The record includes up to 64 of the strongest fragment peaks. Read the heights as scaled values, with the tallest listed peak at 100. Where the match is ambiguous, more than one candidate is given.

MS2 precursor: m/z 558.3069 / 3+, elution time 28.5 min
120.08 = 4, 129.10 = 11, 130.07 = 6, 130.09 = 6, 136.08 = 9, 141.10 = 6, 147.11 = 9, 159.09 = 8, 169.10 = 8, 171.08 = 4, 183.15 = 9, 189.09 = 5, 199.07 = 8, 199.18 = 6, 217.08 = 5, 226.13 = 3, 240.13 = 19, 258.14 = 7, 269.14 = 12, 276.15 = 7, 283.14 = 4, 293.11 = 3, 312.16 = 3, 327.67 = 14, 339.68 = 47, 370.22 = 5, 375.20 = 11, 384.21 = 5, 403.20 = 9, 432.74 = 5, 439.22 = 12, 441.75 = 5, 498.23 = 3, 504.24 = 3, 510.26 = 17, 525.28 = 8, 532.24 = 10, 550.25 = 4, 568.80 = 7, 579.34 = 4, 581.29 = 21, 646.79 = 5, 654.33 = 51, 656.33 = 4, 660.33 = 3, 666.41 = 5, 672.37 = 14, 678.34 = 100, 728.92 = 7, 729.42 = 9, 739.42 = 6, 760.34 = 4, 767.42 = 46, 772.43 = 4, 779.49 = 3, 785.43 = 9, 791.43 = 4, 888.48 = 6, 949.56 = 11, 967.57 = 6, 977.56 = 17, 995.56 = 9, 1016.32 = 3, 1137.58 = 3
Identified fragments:
* 129.10 = y1-H2O
* 130.09 = y1-NH3
* 136.08 = imm Y
* 141.10 = internal PA-CO
* 147.11 = y1
* 159.09 = imm W
* 169.10 = internal PA
* 189.09 = a2
* 199.07 = b2-H2O
* 217.08 = b2
* 240.13 = internal PAA
* 258.14 = y2-H2O
* 276.15 = y2
* 293.11 = internal YE
* 312.16 = b3-H2O
* 327.67 = b5-H2O++
* 339.68 = y6++
* 384.21 = b6-H2O++
* 403.20 = internal PAAY
* 432.74 = b7-H2O++
* 439.22 = y3
* 441.75 = b7++
* 498.23 = b4-H2O
* 510.26 = y4
* 532.24 = internal PAAYE
* 579.34 = y10++
* 581.29 = y5
* 654.33 = b5-H2O
* 660.33 = y6-H2O
* 672.37 = y11++
* 678.34 = y6
* 728.92 = y12++
* 729.42 = y12++ isotope
* 767.42 = b6-H2O
* 772.43 = y13++
* 785.43 = b6
* 791.43 = y7
* 888.48 = y8
* 967.57 = a8
* 977.56 = b8-H2O
* 995.56 = b8
Top candidate: ESLWRLPLPAAYEK (high, 99%)
PTMs: none | Chemical formula: C79H121N19O21 | Calculated monoisotopic mass: 1671.8984 Da | Mass error: +0.3 ppm | Share of listed intensity explained: 80% | Protein: Probable cytosol aminopeptidase (pepA, Q9A7M9) | Residues: 404-417 | Organism: Caulobacter vibrioides | Measured neutral mass: 1671.899 Da

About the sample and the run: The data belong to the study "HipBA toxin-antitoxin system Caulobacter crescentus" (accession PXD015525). Sampled organism(s): Caulobacter vibrioides NA1000. Sample conditions: strain: NA1000; material: cells; genotype: wild type; time: exponential phase; medium: PYE; extract: SCX fraction, IMAC phosphopeptide enrichment. Digestion enzyme: trypsin. Instrument: Q Exactive; fragmentation: HCD.